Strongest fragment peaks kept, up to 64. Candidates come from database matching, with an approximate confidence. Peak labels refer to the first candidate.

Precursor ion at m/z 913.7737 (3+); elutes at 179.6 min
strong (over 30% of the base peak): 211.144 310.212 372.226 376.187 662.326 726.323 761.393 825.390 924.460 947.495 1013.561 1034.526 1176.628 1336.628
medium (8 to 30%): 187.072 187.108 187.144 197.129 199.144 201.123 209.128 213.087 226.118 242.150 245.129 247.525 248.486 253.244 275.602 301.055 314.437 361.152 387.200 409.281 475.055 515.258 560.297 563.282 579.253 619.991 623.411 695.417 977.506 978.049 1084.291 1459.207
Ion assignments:
y4: 579.253
y5 +F: 726.323
y6 +V: 825.390
y7 +V: 924.460
b2 +VP: 197.129
b3 +L: 310.212
b4 +V: 409.281
b6 +TL: 623.411
b9 +FNE: 1013.561
b10 +Y: 1176.628
y3-CH4SO: 387.200
y4-CH4SO: 515.258
y5-CH4SO: 662.326
y6-CH4SO: 761.393
y8-CH4SO: 947.495
y9-CH4SO: 1034.526
y13-CH4SO: 1336.628
Peptide: VPLVTLFNEYYGGGMSSVVFQEM[Oxidation]R, 90%
Chemical formula: C124H187N29O37S2
Calculated monoisotopic mass: 2738.3084 Da
Backbone bonds with an ion: 10 of 23
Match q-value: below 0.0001
From protein: Peptidase, M16 family (CT1548, Q8KC77)

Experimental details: Species: Chlorobaculum tepidum TLS. Proteins were proteolysed with trypsin. Acquired with HCD fragmentation.